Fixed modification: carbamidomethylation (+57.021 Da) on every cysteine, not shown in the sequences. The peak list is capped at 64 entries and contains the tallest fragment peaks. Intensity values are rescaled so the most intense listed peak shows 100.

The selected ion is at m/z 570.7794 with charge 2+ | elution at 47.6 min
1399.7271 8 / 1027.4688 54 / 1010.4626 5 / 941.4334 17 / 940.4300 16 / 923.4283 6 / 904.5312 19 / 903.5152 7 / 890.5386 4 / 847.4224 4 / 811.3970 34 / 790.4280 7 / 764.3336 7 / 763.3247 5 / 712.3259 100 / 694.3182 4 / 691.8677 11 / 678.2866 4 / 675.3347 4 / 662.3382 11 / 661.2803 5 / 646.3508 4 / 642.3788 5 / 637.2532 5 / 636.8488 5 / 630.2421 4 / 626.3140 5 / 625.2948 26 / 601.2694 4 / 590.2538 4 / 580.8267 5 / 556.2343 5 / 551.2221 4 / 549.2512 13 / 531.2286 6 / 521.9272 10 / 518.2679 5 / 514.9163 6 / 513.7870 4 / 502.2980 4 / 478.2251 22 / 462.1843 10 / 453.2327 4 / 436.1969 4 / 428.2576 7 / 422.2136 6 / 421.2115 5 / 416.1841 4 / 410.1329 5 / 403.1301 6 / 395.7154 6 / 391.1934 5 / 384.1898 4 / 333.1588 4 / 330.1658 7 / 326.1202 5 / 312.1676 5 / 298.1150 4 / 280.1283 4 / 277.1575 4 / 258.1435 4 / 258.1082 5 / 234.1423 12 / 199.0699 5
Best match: ISEVSFSSER
P(correct): 99%
PTMs: none
Chemical formula: C48H77N13O19
Calculated mass: 1139.5459 Da
Intensity explained: 48%
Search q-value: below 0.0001
Source protein: Calcium-transporting ATPase 1 (pmr1, O59868)
Position in protein: 428-437
Observed mass: 1139.544 Da
Order taken from the database: S8-R10
Peaks accounted for: 391.19 [y3+ +SER], 478.23 [y4+ +S], 625.29 [y5+ +F], 712.33 [y6+ +S], 811.40 [y7+ +V], 940.43 [y8+ +E], 1027.47 [y9+ +S], 330.17 [b3+ +ISE], 694.32 [y6-H2O+], 421.21 [internal VSFS], 941.43 [y8+ isotope]

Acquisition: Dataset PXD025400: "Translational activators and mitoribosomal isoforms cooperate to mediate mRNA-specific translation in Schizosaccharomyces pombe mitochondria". This sample is of Schizosaccharomyces pombe 927 origin. Sample details: material: mitochondria; extract: anti-cMyc immunoprecipitate. Protease: trypsin. Instrument for these spectra: timsTOF Pro.